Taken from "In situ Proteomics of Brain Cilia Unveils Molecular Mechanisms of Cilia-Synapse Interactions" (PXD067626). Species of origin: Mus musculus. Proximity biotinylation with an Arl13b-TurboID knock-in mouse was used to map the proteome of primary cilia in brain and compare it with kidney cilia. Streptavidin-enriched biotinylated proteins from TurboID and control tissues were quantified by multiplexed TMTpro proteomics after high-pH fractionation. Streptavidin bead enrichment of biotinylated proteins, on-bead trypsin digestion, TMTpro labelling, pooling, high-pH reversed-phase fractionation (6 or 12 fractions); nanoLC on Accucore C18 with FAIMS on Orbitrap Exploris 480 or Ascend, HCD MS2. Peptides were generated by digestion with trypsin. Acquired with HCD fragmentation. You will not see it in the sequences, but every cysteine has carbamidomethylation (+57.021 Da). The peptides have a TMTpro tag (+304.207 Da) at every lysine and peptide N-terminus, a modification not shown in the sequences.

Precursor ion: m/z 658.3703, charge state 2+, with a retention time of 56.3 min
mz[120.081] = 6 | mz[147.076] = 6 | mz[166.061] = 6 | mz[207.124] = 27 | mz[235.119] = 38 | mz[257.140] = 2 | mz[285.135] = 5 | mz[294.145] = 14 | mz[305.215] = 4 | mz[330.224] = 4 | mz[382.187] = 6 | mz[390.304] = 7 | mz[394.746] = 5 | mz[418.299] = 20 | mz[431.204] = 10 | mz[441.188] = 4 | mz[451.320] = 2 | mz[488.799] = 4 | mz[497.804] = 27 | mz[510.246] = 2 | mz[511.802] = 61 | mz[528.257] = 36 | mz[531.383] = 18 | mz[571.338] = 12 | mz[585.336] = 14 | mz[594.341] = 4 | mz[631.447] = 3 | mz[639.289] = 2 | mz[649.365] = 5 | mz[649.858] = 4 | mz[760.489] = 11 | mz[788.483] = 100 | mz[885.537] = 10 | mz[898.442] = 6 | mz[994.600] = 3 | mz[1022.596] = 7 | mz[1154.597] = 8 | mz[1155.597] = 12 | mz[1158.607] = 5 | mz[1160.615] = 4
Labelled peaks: 147.076 y1 +Q, 294.145 y2 +F, 431.204 y3 +H, 528.257 y4 +P, 898.442 y7 +LQE, 418.299 b1 +I, 531.383 b2 +L, 788.483 b4 +QE, 885.537 b5 +P, 1022.596 b6 +H, 511.802 b6(2+), 585.336 b7(2+) +F, 510.246 y4-18, 639.289 y5-18, 390.304 a1, 631.447 a3, 760.489 a4, 994.600 a6, 649.365 precursor-18(2+), 649.858 precursor-17(2+), 207.124 int(PH-28), 235.119 int(PH), 257.140 int(HF-28), 285.135 int(HF), 382.187 int(PHF), 120.081 imm. F, 305.215 cleaved tag
Likeliest peptide: ILQEPHFQ, probability 99%
Molecular formula: C55[13C]7H95N13[15N]2O16; Monoisotopic mass: 1314.7257 Da; Protein match: MAGUK p55 subfamily member 2 (Mpp2, Q9WV34); Position in protein: 94-101; Species: Mus musculus; Observed mass: 1314.726 Da; Order taken from the database: Q3-E4